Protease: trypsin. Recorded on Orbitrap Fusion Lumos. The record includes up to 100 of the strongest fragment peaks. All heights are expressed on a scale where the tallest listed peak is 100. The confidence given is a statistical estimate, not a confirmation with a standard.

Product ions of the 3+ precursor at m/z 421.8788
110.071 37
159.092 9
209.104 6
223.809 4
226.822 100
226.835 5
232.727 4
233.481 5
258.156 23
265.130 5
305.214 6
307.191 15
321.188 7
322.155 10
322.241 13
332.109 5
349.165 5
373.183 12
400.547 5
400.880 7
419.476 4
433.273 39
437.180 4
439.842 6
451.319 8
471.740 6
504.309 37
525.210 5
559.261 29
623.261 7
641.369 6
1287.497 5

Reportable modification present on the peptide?
Yes (a TMTpro tag on the N-terminus, deamidation on N5 and oxidation on M6).

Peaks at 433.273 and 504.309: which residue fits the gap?
Gap 71.036: alanine (A), residue mass 71.037.

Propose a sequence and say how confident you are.
[TMTpro]-QAHWN[Deamidated]M[Oxidation]R - 99%

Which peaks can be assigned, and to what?
Imm-H (110.071); Imm-W (159.092); y2-CH4SO (258.156); whole tag (305.214); b3^2+ (321.188); y2 (322.155); y3-CH4SO (373.183); prec-CH4SO^3+ (400.547); prec-CH4SO^3+ 13C (400.880); b1 (433.273); y3 (437.180); b5^2+ (471.740); b2 (504.309); y4-CH4SO (559.261); y4 (623.261); b3 (641.369)

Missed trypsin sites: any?
No.

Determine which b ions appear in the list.
b1, b2, b3 and b5.